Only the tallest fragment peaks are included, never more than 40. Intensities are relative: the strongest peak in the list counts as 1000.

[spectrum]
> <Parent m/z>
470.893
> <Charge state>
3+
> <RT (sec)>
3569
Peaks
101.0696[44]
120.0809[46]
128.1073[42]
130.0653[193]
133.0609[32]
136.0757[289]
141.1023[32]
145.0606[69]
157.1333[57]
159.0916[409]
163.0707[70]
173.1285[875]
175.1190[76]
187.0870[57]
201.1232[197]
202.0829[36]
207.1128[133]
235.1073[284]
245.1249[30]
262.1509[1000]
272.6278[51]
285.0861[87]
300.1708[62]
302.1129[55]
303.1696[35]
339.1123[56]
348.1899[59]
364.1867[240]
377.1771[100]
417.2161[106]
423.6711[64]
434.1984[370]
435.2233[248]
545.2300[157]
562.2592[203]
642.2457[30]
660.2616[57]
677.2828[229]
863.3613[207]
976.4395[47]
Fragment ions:
y1	175.1190
y2	262.1509
y3	377.1771
y4	434.1984
y5	562.2592
y6	677.2828
y7	863.3613
y8	976.4395
b2	201.1232
b3	364.1867
b4	435.2233
y2-NH3	245.1249
y5-NH3	545.2300
y5-H2O(2+)	272.6278
y6-NH3	660.2616
y7-NH3(2+)	423.6711
b4-H2O	417.2161
a2	173.1285
internal YA-CO	207.1128
internal YA	235.1073
internal IW	300.1708
internal WD	302.1129
internal IYA	348.1899
imm(Q)	101.0696
imm(Y)	136.0757
imm(W)	159.0916
Suggested sequence: SIYAIWDQGN[Deamidated]SR [99%]
Theoretical neutral mass: 1409.6575 Da
Matched intensity: 87%
Bonds covered: 10 of 11
Protein: Peptidase A1 domain-containing protein (SMACR_07843, A0A8S8ZLD4)
Neutral mass: 1409.657 Da
Stretches of unproven order: S1-I2

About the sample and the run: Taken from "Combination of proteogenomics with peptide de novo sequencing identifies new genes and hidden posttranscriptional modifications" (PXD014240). The sample derives from Sordaria macrospora. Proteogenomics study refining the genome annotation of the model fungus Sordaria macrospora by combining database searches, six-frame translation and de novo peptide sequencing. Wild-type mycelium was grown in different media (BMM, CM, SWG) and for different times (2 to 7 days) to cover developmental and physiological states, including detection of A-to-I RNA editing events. Experimental condition: strain: R19027 (wild type); genotype: wild type; genome: PRJNA391581; material: mycelium; time: 7 days; medium: BMM liquid medium; method: trypsin digestion, pH 8. Proteins were proteolysed with trypsin.